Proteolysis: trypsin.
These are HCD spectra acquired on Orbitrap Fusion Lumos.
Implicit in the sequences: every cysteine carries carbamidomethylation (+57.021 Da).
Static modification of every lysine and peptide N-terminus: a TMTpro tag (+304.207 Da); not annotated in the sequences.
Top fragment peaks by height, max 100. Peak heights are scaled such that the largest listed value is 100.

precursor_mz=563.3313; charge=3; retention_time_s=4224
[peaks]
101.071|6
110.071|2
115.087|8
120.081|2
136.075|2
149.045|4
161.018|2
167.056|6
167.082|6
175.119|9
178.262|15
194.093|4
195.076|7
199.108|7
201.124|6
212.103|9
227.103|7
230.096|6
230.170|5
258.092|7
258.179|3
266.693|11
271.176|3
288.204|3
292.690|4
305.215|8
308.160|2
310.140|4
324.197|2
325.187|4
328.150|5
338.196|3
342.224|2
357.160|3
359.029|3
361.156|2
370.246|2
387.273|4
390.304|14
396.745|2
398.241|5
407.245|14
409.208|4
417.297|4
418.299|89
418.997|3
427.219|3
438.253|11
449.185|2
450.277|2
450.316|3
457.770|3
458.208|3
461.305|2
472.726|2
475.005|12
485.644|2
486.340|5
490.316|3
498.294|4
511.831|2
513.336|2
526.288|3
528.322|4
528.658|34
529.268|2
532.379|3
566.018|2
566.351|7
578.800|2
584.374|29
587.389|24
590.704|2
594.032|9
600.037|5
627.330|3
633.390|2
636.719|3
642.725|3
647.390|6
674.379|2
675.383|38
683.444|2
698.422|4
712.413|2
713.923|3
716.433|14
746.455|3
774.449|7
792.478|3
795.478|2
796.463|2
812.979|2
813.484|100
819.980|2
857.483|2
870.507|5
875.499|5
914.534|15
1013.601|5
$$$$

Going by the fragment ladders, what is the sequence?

The neutral mass of the precursor (m/z 563.3313, 3+) is 1686.972 Da.

Take water plus a proton (19.018) as the start and read the y series from the C-terminus:
y1 175.119: +156.101 = R
y2 288.204: +113.085 = L/I
y3 387.273: +99.069 = V
y4 486.340: +99.067 = V
y5 587.389: +101.049 = T
y6 716.433: +129.044 = E
y7 813.484: +97.051 = P
y8 914.534: +101.050 = T
y9 1013.601: +99.067 = V
Gap between the last y ion and the whole peptide (MH+): 674.38 = an unread stretch

b series, read from the N-terminus, starting from a proton (1.007):
b1 418.299: +417.292 = L/I with the terminal +304.21
b3 675.383: +257.084 = a gap that fits C(+57.02) + P, or E + Q (order open)
b4 774.449: +99.066 = V
b5 875.499: +101.050 = T

Together the steps give L<257.084>VTPETVVLR, with each open stretch written as its mass. L = Leu or Ile.

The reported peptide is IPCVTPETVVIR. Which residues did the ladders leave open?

The gap of 257.084 is PC[Carbamidomethyl], calculated 257.083.
The whole peptide comes to 1686.966 Da, against 1686.972 measured.

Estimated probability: 99%
What each peak is:
ion	m/z
y1+	175.119
int(TP)	199.108
int(VT)	201.124
int(PE)	227.103
int(PC-CO)	230.096
int(PC)	258.092
y2-NH3+	271.176
y2+	288.204
tag ion	305.215
int(TPE-H2O)	310.140
int(TPE)	328.150
int(PCV)	357.160
int(CVT)	361.156
y3-NH3+	370.246
y3+	387.273
a1+	390.304
y7-H2O++	398.241
y7++	407.245
b1+	418.299
int(VTPE)	427.219
y8++	457.770
int(PCVT)	458.208
y4+	486.340
y9-H2O++	498.294
int(PETVV)	526.288
y5+	587.389
y11-NH3++	627.330
a3+	647.390
b3+	675.383
y6-H2O+	698.422
y6+	716.433
a4+	746.455
b4+	774.449
y7-H2O+	795.478
y7-NH3+	796.463
y7+	813.484
b5-H2O+	857.483
b5+	875.499
y8+	914.534
y9+	1013.601